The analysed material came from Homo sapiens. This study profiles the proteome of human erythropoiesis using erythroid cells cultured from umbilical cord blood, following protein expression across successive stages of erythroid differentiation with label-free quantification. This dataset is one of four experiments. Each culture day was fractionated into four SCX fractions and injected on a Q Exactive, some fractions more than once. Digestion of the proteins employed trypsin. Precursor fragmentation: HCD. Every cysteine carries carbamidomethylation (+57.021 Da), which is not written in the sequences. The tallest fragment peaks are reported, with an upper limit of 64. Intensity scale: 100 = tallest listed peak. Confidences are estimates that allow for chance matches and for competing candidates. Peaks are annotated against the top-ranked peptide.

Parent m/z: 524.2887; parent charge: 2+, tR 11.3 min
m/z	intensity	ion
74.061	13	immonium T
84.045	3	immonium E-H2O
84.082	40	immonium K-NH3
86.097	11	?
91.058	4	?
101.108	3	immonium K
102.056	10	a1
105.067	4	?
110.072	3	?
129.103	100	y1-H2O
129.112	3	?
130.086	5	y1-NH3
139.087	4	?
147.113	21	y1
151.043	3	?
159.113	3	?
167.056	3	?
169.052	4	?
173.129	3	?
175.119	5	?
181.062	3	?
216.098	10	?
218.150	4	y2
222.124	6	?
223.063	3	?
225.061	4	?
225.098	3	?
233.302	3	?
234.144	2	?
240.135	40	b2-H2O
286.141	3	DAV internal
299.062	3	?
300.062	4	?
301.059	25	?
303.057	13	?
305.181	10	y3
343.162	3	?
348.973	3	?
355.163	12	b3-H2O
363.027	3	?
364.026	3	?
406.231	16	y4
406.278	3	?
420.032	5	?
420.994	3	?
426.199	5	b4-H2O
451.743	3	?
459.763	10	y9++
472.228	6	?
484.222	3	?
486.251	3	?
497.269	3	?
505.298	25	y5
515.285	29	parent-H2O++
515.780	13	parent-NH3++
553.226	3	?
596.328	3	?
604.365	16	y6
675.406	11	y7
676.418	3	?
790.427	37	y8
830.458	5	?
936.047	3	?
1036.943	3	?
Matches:
  EKDAVVTSAK (prob. 0.99)
PTMs: none
Formula: C44H78N12O17
Monoisotopic mass: 1046.5608 Da
Mass error: +2.0 ppm
Share of listed intensity explained: 70%
Taxon: Homo sapiens
Stretches of unproven order: none